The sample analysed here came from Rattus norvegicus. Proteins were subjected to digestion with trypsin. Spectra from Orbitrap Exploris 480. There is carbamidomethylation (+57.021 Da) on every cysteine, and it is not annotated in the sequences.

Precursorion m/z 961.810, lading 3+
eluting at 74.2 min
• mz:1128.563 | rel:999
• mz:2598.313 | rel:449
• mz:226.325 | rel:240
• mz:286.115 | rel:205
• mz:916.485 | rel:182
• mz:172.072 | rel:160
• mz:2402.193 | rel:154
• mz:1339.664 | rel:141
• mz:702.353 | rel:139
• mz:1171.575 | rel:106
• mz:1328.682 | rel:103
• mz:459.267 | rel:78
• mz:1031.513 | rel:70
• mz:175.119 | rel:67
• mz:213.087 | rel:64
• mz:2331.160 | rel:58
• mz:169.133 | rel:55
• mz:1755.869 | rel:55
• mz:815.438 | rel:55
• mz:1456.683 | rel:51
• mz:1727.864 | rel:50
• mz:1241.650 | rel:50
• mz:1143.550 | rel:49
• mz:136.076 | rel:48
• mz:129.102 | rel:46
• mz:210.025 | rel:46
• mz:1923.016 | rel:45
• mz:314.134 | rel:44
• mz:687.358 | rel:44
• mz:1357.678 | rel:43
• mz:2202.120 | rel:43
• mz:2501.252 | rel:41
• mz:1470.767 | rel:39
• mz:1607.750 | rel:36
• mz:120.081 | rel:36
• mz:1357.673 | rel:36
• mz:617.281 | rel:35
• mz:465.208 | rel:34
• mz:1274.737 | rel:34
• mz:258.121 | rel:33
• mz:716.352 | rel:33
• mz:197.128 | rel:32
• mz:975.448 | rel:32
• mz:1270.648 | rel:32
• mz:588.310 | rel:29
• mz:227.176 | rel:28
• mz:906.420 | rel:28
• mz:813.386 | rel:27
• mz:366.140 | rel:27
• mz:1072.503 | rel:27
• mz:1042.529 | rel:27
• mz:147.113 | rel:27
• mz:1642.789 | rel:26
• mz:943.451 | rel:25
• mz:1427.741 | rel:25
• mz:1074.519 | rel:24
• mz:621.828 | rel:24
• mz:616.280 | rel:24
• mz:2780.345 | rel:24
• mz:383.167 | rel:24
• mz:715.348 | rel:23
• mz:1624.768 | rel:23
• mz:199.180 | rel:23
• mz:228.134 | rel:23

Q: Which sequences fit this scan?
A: NGNPVAENFRVEEVSLPDTINEGQVR, 0.99

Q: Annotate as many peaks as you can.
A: 175.119 [y1]; 459.267 [y4]; 588.310 [y5]; 702.353 [y6]; 815.438 [y7]; 916.485 [y8]; 1031.513 [y9]; 1128.563 [y10]; 1241.650 [y11]; 1328.682 [y12]; 1427.741 [y13]; 2202.120 [y19]; 2331.160 [y20]; 2402.193 [y21]; 2501.252 [y22]; 2598.313 [y23]; 172.072 [b2]; 286.115 [b3]; 383.167 [b4]; 1456.683 [b13]; 1642.789 [b15]; 1755.869 [b16]; 366.140 [b4-NH3]; 465.208 [b5-NH3]; 1624.768 [b15-H2O]; 813.386 [b15-NH3^2+]; 258.121 [a3]; 1727.864 [a16]; 169.133 [int. PV-CO]; 197.128 [int. PV]; 213.087 [int. PD]; 228.134 [int. IN]; 314.134 [int. PDT]; 120.081 [imm(F)]

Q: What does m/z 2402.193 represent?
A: What appears at m/z 2402.193 is y21, namely the last 21 residues (AENFRVEEVSLPDTINEGQVR), charge 1+.

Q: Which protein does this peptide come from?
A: Prostaglandin reductase 2 (Ptgr2, Q5BK81), residues 15 to 40; number of other genes with the same peptide: 1.

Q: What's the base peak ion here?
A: The ion y10 accounts for m/z 1128.563: the last 10 residues (PDTINEGQVR), charge 1+.

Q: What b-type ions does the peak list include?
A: b2, b3, b4, b13, b15 and b16.